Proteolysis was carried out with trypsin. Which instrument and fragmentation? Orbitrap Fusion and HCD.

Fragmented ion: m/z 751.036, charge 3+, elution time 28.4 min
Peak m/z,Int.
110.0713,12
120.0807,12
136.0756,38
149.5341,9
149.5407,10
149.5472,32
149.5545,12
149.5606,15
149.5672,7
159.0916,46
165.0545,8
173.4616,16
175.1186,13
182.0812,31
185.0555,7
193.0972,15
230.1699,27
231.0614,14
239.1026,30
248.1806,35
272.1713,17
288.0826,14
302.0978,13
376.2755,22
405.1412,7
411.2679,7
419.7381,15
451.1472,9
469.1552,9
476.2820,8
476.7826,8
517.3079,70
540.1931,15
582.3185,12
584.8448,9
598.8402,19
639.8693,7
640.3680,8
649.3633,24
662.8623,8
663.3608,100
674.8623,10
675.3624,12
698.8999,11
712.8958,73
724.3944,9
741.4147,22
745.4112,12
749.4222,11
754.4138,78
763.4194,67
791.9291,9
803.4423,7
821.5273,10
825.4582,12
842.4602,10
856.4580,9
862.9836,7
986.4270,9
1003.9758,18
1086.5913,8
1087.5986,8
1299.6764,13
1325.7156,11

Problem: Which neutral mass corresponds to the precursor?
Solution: 2250.086 Da, which is the difference m/z − 1.00728 multiplied by 3.

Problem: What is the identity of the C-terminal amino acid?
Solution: Tyrosine (Y).

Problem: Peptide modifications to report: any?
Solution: Yes, list a TMT 6/10/11-plex tag on the N-terminus, a TMT 6/10/11-plex tag on K2 and deamidation on N12.

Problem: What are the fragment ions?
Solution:
182.0812: y1
239.1026: y2
469.1552: y4
540.1931: y5
821.5273: b3
411.2679: b3++
517.3079: b5++
598.8402: b6++
1325.7156: b7
663.3608: b7++
712.8958: b8++
763.4194: b9++
856.4580: b10++
451.1472: y4-H2O
754.4138: b9-H2O++
231.0614: int(N[Deamidated]D)
288.0826: int(N[Deamidated]DG)
302.0978: int(AN[Deamidated]D)
136.0756: Y immonium
159.0916: W immonium
230.1699: tag ion

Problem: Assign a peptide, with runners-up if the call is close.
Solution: [TMT6plex]-AK[TMT6plex]YPDYEVTWAN[Deamidated]DGY
Confidence: 95%

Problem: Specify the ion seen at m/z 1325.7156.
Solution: The ion b7 gives the peak at m/z 1325.7156; it corresponds to the first 7 residues (AKYPDYE), charge 1+.

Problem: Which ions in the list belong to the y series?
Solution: y1, y2, y4 and y5.